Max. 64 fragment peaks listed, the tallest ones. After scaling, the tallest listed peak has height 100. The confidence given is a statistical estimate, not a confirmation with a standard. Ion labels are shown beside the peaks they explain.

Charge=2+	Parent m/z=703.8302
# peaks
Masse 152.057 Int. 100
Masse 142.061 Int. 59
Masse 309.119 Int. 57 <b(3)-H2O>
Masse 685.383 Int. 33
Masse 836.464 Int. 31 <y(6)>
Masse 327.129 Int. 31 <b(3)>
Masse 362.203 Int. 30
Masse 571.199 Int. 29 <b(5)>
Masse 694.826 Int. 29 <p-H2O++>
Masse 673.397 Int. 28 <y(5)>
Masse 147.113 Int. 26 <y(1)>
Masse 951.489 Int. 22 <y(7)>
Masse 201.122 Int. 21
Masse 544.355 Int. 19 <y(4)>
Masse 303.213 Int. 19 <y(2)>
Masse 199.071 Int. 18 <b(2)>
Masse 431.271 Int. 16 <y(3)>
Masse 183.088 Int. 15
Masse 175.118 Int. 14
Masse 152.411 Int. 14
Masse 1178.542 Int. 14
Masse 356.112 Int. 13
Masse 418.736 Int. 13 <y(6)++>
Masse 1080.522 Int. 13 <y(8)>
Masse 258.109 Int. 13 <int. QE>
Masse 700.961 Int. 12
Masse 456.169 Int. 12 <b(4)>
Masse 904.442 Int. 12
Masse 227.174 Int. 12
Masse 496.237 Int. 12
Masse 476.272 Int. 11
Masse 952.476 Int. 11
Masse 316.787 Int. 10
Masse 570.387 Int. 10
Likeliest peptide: (-17.03)-QSQEDYEIQRK
Assignment confidence: 0.99
Chemical formula: C59H91N17O23; Precursor error: -1.1 ppm; Share of listed intensity explained: 48%; Bond coverage: 9 of 10; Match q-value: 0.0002; Protein: RNA helicase (sacy-1, Q9N5K1); Precursor neutral mass: 1405.646 Da; Stretches of unproven order: Q1-S2

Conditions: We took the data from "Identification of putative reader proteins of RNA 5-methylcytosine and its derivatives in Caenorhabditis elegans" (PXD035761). The origin of the sample is Caenorhabditis elegans. RNA pulldown study to find proteins that read 5-methylcytosine (m5C) and its oxidised derivatives (hm5C, hm5Cm, f5C) in C. elegans. Biotinylated RNA baits carrying modified cytosines in single-strand, double-strand and loop contexts were incubated with whole-worm lysates from gravid adults, with beads-only and unmodified-C baits as controls, in biological triplicate. Sample details: material: whole worm lysate, RNA bait pulldown; time: gravid adult; medium: NGM plates with E. coli HB101. Enzymatic digestion was performed using trypsin. The measurements were made on Q Exactive. The peak lists were processed by MaxQuant, which moves fragments of known charge to their 1+ m/z.